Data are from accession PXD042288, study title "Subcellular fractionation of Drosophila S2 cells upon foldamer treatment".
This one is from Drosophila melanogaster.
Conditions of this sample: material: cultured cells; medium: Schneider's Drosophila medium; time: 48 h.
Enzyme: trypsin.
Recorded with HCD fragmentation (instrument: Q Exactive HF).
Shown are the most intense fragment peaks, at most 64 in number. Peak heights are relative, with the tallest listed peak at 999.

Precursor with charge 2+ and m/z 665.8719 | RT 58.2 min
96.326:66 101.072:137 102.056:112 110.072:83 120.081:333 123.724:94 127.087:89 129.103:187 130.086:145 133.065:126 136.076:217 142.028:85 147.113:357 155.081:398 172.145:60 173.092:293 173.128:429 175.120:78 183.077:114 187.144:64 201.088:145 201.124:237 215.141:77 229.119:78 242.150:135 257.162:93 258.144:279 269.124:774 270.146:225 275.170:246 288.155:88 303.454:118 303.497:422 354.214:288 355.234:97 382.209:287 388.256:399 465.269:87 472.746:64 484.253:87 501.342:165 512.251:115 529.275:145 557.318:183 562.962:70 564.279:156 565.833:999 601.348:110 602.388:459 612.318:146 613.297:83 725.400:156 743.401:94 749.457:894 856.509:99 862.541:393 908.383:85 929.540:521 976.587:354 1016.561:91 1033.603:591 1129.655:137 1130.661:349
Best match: EAPGNLFTILQK, firm, 99%
Formula: C61H99N15O18 | Monoisotopic mass: 1329.7293 Da | Cleavages seen: 11 of 11 | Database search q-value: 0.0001 | Protein match: Calpain-A (CalpA, Q11002) | Protein positions: 257-268 | Protein's organism: Drosophila melanogaster | Observed mass: 1329.729 Da | Stretches of unproven order: none
What each peak is:
101.072 Q immonium
102.056 a1
120.081 F immonium
127.087 internal PG-28
129.103 y1-18
130.086 y1-17
147.113 y1
155.081 internal PG
173.092 a2
183.077 b2-18
187.144 internal TI-28
201.088 b2
215.141 internal TI
242.150 internal LQ
257.162 y2-18
258.144 y2-17
269.124 internal PGN
270.146 a3
275.170 y2
355.234 internal ILQ
382.209 internal PGNL
388.256 y3
501.342 y4
529.275 internal PGNLF
557.318 y10-17^2
564.279 b6-18
565.833 y10^2
601.348 y11^2
602.388 y5
749.457 y6
862.541 y7
976.587 y8
1033.603 y9
1130.661 y10